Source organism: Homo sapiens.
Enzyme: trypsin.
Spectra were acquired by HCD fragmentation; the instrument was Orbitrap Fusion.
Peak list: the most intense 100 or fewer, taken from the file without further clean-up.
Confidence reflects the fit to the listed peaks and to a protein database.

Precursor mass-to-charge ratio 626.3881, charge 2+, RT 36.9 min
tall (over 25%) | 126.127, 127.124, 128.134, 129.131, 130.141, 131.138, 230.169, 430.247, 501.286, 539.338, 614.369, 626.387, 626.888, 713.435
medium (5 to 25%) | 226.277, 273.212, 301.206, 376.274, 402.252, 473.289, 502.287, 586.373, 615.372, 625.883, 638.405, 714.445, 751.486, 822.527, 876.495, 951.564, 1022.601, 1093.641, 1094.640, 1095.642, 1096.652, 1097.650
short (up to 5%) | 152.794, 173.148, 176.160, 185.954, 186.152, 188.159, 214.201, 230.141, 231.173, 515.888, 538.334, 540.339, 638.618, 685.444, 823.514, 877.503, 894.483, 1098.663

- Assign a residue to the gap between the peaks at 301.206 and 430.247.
  The two peaks differ by 129.041; this matches glutamate (E), residue mass 129.043.

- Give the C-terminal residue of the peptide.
  That is lysine (K).

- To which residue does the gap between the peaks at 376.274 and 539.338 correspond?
  The spacing comes out at 163.064. That corresponds to tyrosine (Y), residue mass 163.063.

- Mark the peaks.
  [(376.274, "y1"), (539.338, "y2"), (638.405, "y3"), (751.486, "y4"), (822.527, "y5"), (951.564, "y6"), (301.206, "b1"), (430.247, "b2"), (501.286, "b3"), (614.369, "b4"), (713.435, "b5"), (876.495, "b6"), (273.212, "a1"), (402.252, "a2"), (473.289, "a3"), (586.373, "a4"), (685.444, "a5"), (626.387, "prec^2+"), (230.169, "tag ion"), (126.127, "reporter ion"), (127.124, "reporter ion"), (128.134, "reporter ion"), (129.131, "reporter ion"), (130.141, "reporter ion"), (131.138, "reporter ion"), (231.173, "tag ion isotope"), (502.287, "b3 isotope"), (540.339, "y2 isotope"), (615.372, "b4 isotope"), (626.888, "prec^2+ isotope"), (714.445, "b5 isotope"), (877.503, "b6 isotope")]

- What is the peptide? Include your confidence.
    (+229.16)-AEAIVYK(+229.16) [99%]